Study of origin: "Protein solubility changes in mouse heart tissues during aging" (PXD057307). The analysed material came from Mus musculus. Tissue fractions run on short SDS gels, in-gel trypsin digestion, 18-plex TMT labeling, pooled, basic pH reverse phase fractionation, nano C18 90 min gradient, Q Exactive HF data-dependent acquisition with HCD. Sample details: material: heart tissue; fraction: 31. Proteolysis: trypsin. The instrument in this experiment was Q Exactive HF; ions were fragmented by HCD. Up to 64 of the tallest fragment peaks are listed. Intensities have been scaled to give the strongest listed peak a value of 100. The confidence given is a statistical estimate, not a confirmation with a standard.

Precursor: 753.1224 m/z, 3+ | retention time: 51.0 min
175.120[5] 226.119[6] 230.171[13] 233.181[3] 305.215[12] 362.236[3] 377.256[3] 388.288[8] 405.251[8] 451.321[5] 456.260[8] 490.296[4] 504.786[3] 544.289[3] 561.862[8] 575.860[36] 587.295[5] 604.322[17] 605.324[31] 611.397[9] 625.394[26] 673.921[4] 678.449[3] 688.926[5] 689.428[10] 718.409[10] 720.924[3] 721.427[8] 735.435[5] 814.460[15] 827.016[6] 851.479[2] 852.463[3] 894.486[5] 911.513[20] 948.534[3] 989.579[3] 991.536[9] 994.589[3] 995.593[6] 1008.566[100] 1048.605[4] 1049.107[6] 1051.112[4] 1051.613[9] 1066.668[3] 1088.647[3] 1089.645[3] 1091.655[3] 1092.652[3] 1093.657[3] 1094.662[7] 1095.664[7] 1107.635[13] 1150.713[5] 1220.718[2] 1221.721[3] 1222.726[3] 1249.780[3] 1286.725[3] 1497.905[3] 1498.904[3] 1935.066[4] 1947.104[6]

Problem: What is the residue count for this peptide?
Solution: 15 residues in total.

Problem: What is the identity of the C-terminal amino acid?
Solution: R, that is, arginine.

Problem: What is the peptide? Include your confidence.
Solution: [TMTpro]-GQDIK[TMTpro]VPPPLPQFGR - 99%

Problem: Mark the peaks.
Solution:
175.120	y1
604.322	y5
814.460	y7
911.513	y8
456.260	y8++
1008.566	y9
504.786	y9++
1107.635	y10
827.016	y12++
362.236	b1
490.296	b2
605.324	b3
718.409	b4
1150.713	b5
575.860	b5++
1249.780	b6
625.394	b6++
673.921	b7++
587.295	y5-NH3
894.486	y8-NH3
991.536	y9-NH3
226.119	int. PQ
405.251	int. PPPL
305.215	whole tag

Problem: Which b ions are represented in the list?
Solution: b1, b2, b3, b4, b5, b6 and b7.

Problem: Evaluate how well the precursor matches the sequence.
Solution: m/z calculated: 753.1153. Resulting error: +9.5 ppm.

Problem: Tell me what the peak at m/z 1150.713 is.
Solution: The ion at m/z 1150.713 is b5, corresponding to the first 5 residues (GQDIK), charge 1+.